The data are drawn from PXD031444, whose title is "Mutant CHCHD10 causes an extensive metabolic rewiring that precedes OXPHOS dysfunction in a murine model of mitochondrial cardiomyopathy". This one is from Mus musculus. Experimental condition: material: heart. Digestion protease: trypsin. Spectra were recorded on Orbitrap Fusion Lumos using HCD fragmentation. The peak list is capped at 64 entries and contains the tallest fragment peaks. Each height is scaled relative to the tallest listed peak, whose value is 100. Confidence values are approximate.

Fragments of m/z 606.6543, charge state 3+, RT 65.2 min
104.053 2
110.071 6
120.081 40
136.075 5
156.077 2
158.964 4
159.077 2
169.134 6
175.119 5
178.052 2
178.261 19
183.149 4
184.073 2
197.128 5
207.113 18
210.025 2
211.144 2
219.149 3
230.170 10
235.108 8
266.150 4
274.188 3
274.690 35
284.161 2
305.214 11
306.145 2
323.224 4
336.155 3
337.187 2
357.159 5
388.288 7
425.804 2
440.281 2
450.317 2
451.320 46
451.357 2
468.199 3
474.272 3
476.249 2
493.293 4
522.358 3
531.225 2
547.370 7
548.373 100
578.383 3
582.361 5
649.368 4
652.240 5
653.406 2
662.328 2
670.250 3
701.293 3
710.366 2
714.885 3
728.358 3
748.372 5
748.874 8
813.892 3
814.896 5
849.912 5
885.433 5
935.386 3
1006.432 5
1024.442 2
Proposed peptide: SFTSSC[+57.0215]PVSAFVPK[+304.2071]
Probability: 0.65
Precursor neutral mass: 1816.941 Da
Marked peaks: 548.373: y_2+, 451.320: y_1+, 120.081: immonium F, 274.690: y_2++, 207.113: a_2+, 305.214: intact tag, 235.108: b_2+, 169.134: internal PV-CO, 357.159: internal C[+57.0215]PV, 1006.432: b_10-H2O+, 652.240: b_6-H2O+, 197.128: internal PV, 266.150: internal PVS-H2O, 670.250: b_6+, 336.155: b_3+, 935.386: b_9-H2O+, 306.145: internal SAF, 159.077: internal SA, 1024.442: b_10+, 284.161: internal PVS